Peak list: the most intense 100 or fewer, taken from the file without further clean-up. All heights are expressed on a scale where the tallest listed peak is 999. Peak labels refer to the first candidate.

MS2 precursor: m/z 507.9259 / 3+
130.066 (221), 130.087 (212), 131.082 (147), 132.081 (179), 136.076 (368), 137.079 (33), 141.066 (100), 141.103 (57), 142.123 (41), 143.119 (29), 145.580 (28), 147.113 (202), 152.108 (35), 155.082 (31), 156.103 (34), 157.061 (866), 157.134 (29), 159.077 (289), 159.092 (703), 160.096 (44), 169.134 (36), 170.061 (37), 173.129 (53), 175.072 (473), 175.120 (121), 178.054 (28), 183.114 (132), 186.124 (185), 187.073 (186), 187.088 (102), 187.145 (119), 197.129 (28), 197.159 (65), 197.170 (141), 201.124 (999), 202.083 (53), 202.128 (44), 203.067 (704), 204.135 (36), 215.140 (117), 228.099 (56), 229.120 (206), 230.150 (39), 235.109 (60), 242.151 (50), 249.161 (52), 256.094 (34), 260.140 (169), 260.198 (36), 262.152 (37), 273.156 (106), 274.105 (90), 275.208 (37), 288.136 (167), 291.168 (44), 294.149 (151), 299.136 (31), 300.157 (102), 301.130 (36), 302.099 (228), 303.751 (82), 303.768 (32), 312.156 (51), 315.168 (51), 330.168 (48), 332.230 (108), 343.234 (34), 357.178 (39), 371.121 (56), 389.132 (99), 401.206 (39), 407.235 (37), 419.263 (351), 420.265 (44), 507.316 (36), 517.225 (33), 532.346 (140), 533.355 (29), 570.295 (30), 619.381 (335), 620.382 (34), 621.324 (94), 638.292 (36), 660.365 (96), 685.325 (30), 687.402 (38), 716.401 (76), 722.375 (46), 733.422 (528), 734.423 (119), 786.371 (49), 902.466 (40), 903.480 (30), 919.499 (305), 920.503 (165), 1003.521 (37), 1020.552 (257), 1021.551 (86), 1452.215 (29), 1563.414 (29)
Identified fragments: 130.087 = y1-NH3 | 147.113 = y1 | 159.092 = W immonium | 160.096 = W immonium+i | 175.072 = a2 | 203.067 = b2 | 256.094 = b3-H2O | 273.156 = int. SGK | 274.105 = b3 | 275.208 = y2 | 300.157 = int. ADL | 302.099 = int. DAD | 312.156 = int. DLT-H2O | 315.168 = int. NSL | 330.168 = int. DLT | 332.230 = y3 | 371.121 = b4-H2O | 389.132 = b4 | 401.206 = int. ADLT | 419.263 = y4 | 420.265 = y4+i | 532.346 = y5 | 533.355 = y5+i | 619.381 = y6 | 620.382 = y6+i | 716.401 = y7-NH3 | 733.422 = y7 | 734.423 = y7+i | 919.499 = y8 | 920.503 = y8+i | 1003.521 = y9-NH3 | 1020.552 = y9 | 1021.551 = y9+i
Best hit: SDADLTWNSLSGKK
Probability correct: 0.99
PTMs: none; Chemical formula: C65H104N18O24; Error: +5.8 ppm; Share of listed intensity explained: 46%; Bonds covered: 12 of 13; Neutral mass: 1520.756 Da; Residues whose order the peaks leave open: S1-D2

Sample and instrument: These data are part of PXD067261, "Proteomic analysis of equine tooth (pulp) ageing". Organism(s): Equus caballus. Digested with trypsin. Data were collected on Q Exactive HF.